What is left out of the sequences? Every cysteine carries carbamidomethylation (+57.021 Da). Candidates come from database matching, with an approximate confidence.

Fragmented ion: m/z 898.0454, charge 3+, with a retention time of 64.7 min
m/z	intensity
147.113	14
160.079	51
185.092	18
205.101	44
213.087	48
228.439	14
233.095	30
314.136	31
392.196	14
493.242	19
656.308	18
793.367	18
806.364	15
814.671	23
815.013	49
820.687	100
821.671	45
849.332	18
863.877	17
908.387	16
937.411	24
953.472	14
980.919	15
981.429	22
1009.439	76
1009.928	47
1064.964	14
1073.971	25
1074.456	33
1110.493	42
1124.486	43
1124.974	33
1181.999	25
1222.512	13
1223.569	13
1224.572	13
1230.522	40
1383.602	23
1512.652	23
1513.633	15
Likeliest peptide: MTPDTEGSFDVECLTTDHYTGGMK [very high]
Modifications: only the fixed ones; Molecular formula: C112H170N28O43S3; Theoretical neutral mass: 2691.1139 Da; Precursor mass error: +0.2 ppm; Explained intensity: 73%; Organism: Rattus norvegicus; Measured neutral mass: 2691.114 Da; Stretches of unproven order: M1-T2, E6-G7, G21-M23
Fragment matches:
147.113	14	y(1)
160.079	51	n/a
185.092	18	int PD-CO
205.101	44	a(2)
213.087	48	int PD
228.439	14	n/a
233.095	30	b(2)
314.136	31	int TPD
392.196	14	y(4)
493.242	19	y(5)
656.308	18	y(6)
793.367	18	y(7)
806.364	15	y(14)²⁺
814.671	23	n/a
815.013	49	n/a
820.687	100	y(22)³⁺
821.671	45	n/a
849.332	18	n/a
863.877	17	y(15)²⁺
908.387	16	y(8)
937.411	24	y(16)²⁺
953.472	14	n/a
980.919	15	y(17)²⁺
981.429	22	y(17)²⁺+i
1009.439	76	y(9)
1009.928	47	b(18)-H2O²⁺
1064.964	14	y(19)-H2O²⁺
1073.971	25	y(19)²⁺
1074.456	33	n/a
1110.493	42	y(10)
1124.486	43	y(20)²⁺
1124.974	33	n/a
1181.999	25	y(21)²⁺
1222.512	13	n/a
1223.569	13	y(11)
1224.572	13	y(11)+i
1230.522	40	y(22)²⁺
1383.602	23	y(12)
1512.652	23	y(13)
1513.633	15	n/a

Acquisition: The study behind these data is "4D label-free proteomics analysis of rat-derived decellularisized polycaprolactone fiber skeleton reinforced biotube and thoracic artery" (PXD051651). Taxon: Rattus norvegicus. The sample: material: decellularized polycaprolactone fiber reinforced biotube. Digestion: trypsin. The mass spectrometer used was Orbitrap Fusion, with HCD as the fragmentation method.